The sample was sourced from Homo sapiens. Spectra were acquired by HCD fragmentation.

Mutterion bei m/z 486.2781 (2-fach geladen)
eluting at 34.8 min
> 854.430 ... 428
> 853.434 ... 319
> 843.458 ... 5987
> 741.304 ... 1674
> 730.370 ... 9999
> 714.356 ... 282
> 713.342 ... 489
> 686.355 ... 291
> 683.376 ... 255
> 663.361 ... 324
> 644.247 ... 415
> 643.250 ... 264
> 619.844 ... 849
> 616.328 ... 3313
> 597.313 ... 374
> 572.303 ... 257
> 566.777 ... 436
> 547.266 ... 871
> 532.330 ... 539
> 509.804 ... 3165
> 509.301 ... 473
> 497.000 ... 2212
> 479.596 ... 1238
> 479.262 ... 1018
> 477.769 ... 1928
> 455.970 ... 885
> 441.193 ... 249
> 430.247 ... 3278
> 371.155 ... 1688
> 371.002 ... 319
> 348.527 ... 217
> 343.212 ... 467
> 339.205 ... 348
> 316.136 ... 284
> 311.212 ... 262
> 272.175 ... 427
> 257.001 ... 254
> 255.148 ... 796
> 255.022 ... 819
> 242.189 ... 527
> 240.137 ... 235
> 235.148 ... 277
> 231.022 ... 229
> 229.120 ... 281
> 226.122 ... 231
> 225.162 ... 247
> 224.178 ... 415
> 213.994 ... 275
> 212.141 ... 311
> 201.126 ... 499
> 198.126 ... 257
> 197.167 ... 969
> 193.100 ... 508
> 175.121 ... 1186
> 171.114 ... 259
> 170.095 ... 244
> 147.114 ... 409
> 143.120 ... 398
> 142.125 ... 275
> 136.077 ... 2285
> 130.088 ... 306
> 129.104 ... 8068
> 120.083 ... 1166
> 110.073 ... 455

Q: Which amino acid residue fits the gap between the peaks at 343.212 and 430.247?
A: The residue matching the gap of 87.035 is serine (S), residue mass 87.032.

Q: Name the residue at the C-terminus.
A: The residue is arginine (R).

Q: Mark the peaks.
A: 175.121 y1, 224.178 b2-H2O, 225.162 b2-NH3, 242.189 b2, 255.148 y2-NH3, 272.175 y2, 339.205 b3-NH3, 343.212 y3, 430.247 y4, 477.769 parent-NH3^2+, 616.328 y5, 713.342 y6-NH3, 730.370 y6, 843.458 y7

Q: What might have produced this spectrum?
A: KLNWSAPR
Est. probability: 0.99

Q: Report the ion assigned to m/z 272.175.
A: The signal at m/z 272.175 is annotated y2: the last 2 residues (PR), charge 1+.